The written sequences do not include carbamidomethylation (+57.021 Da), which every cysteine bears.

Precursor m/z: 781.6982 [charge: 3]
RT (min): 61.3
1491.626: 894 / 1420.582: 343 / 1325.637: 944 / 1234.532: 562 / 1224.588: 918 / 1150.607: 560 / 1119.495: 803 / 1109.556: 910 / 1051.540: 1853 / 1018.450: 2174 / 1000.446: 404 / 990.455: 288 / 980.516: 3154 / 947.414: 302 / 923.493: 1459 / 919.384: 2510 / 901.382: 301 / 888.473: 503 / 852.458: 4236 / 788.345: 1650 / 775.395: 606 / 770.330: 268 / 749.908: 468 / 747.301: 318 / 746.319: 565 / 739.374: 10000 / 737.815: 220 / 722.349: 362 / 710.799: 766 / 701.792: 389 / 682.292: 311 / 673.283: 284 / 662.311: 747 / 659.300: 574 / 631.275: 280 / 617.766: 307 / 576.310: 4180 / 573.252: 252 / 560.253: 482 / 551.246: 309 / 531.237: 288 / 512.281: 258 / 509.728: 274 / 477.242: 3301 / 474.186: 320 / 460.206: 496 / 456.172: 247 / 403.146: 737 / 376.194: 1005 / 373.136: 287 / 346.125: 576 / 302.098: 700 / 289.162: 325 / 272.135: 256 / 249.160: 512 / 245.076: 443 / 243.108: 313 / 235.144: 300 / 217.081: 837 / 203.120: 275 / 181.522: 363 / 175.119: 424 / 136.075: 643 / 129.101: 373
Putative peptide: ATDDKGAEMVTDEGAIYVTSNR
Reliability: confident
Molecular formula: C96H155N27O39S; Mass error: +1.3 ppm; Share of listed intensity explained: 84%; Bonds covered: 17 of 21; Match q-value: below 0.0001; Observed mass: 2342.073 Da; Order not shown by the fragments: A1-D4, G6-A7
Peak labels:
- imm(Y), 136.075
- y1, 175.119
- int(TD), 217.081
- int(DE), 245.076
- y2-NH3, 272.135
- y2, 289.162
- int(DEG), 302.098
- int(TDE), 346.125
- int(DEGA), 373.136
- y3, 376.194
- b4, 403.146
- int(TDDK), 460.206
- y4, 477.242
- b10++, 509.728
- b5, 531.237
- b11-H2O++, 551.246
- b11++, 560.253
- y5, 576.310
- b12++, 617.766
- b7, 659.300
- b13-H2O++, 673.283
- b13++, 682.292
- b14-H2O++, 701.792
- b14++, 710.799
- y6-NH3, 722.349
- y6, 739.374
- b15++, 746.319
- b8-H2O, 770.330
- b8, 788.345
- y7, 852.458
- b9, 919.384
- y8, 923.493
- y9, 980.516
- a10, 990.455
- b10-H2O, 1000.446
- b10, 1018.450
- y10, 1109.556
- b11, 1119.495
- y11, 1224.588
- b12, 1234.532
- y12, 1325.637
- b14, 1420.582
- b15, 1491.626

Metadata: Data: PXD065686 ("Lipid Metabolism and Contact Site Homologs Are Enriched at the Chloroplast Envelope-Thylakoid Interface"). The origin of the sample is Lathyrus oleraceus. Protease used: trypsin. Spectra from Orbitrap Eclipse.